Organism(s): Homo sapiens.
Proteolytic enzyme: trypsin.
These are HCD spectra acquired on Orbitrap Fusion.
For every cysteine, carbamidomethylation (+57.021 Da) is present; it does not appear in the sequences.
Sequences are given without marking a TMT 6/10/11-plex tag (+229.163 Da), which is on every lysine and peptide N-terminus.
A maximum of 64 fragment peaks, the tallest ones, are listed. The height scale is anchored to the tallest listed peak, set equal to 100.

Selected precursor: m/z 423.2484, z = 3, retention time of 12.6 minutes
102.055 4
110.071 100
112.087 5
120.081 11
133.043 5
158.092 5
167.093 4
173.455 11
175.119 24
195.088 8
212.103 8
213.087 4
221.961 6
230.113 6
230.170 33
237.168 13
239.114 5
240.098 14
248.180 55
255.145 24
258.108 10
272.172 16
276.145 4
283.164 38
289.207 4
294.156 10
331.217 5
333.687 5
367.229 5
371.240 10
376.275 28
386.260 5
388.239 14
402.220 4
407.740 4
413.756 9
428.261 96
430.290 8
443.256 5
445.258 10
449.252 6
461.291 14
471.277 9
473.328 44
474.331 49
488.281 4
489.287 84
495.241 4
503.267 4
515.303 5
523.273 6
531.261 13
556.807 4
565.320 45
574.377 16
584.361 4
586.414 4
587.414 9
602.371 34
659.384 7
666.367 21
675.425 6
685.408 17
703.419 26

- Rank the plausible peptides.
  TGTITHGVPR - 0.99

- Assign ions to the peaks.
  immonium H = 110.071 | immonium R-NH3 = 112.087 | y1-NH3 = 158.092 | int. HG-CO = 167.093 | y1 = 175.119 | int. HG = 195.088 | cleaved tag = 230.170 | int. TH = 239.114 | y2-NH3 = 255.145 | y2 = 272.172 | y5++ = 283.164 | int. HGV = 294.156 | b1 = 331.217 | y6++ = 333.687 | y3 = 371.240 | b2 = 388.239 | y4 = 428.261 | b7++ = 449.252 | a3 = 461.291 | b3-H2O = 471.277 | b3 = 489.287 | y5 = 565.320 | a4 = 574.377 | b4-H2O = 584.361 | b4 = 602.371 | y6 = 666.367 | a5 = 675.425 | b5-H2O = 685.408 | b5 = 703.419

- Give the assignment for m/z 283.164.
  m/z 283.164 is y5++: the last 5 residues (HGVPR), charge 2+.

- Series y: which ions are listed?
  y1, y2, y3, y4, y5 and y6.

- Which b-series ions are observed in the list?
  b1, b2, b3, b4, b5 and b7.

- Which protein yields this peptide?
  Copper-transporting ATPase 2 (ATP7B, P35670), residues 1029 to 1038.